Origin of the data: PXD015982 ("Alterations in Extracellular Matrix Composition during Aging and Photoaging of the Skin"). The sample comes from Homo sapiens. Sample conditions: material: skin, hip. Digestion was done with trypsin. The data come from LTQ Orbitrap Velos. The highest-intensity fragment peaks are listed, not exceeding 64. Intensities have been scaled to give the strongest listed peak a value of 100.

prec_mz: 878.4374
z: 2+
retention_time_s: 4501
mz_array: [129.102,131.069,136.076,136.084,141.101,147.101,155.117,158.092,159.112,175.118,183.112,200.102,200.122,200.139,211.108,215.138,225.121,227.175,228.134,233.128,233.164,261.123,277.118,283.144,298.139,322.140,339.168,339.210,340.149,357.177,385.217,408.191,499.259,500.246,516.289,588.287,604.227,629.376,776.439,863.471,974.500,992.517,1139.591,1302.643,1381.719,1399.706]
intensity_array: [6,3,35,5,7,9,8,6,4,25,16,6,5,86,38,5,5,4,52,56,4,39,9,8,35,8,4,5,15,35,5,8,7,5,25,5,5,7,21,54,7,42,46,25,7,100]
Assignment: NLEPYFESFINNLR 99%
Theoretical neutral mass: 1754.8628 Da
Mass error: -1.4 ppm
Cleavages seen: 10 of 13
From protein: Keratin, type II cytoskeletal 1 (KRT1, P04264)
Termini: one end was not made by the enzyme
Order not fixed by the main ion series: N1-L2, N11-L13
Assigned peaks: 1399.706 y_11, 200.139 a_2, 233.128 int PY-CO, 863.471 y_7, 228.134 b_2, 1139.591 y_9, 992.517 y_8, 261.123 int PY, 211.108 b_2-NH3, 357.177 b_3, 136.076 immonium Y, 516.289 y_4, 1302.643 y_10, 175.118 y_1, 776.439 y_6, 340.149 b_3-NH3, 277.118 int FE, 408.191 int PYF, 974.500 y_8-H2O, 499.259 y_4-NH3, 629.376 y_5, 158.092 y_1-NH3, 385.217 y_3-NH3, 339.168 b_3-H2O